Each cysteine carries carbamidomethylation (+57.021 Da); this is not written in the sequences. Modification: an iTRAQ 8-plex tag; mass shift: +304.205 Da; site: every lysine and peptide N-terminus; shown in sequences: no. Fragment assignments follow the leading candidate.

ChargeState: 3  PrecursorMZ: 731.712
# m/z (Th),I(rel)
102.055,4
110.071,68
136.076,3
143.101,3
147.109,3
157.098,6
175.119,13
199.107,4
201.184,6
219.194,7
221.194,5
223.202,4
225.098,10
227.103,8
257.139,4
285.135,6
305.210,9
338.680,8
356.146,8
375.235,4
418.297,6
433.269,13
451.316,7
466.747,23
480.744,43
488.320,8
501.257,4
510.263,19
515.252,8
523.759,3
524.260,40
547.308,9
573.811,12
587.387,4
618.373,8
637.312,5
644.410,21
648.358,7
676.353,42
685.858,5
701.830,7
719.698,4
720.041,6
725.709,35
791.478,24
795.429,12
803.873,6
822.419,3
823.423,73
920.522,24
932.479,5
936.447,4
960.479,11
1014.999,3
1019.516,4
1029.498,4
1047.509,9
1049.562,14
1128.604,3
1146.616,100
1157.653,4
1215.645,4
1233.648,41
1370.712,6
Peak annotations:
- 102.06: imm E
- 110.07: imm H
- 157.10: internal GV
- 175.12: y1
- 199.11: internal PE-CO
- 225.10: internal HS
- 227.10: internal PE
- 257.14: internal FH-CO
- 285.14: internal FH
- 305.21: cleaved tag
- 356.15: internal PEE
- 375.24: y3
- 433.27: b1
- 480.74: b5(2+)
- 488.32: y4
- 515.25: b6-H2O(2+)
- 524.26: b6(2+)
- 547.31: b2
- 573.81: y10(2+)
- 587.39: y5
- 637.31: b8(2+)
- 644.41: y6
- 648.36: a3
- 676.35: b3
- 685.86: y12(2+)
- 701.83: b9(2+)
- 725.71: precursor-H2O(3+)
- 791.48: y7
- 795.43: a4
- 803.87: b11(2+)
- 823.42: b4
- 920.52: y8
- 960.48: b5
- 1019.52: a6
- 1029.50: b6-H2O
- 1047.51: b6
- 1049.56: y9
- 1128.60: y10-H2O
- 1146.62: y10
- 1215.65: y11-H2O
- 1233.65: y11
- 1370.71: y12
Best hit: QNEFHSPEEFGVLLSR, 99%
Modified residues: only the fixed ones
Backbone bonds with an ion: 14 of 15
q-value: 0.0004
Protein match: factor independent urate hydroxylase (PTTT1_LOCUS41834, A0A8J9X6U4)
Order not shown by the fragments: L14-S15

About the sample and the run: Sample species: Phaeodactylum tricornutum. Sample conditions: material: cells. The proteins underwent trypsin digestion. Acquired on LTQ Orbitrap Velos.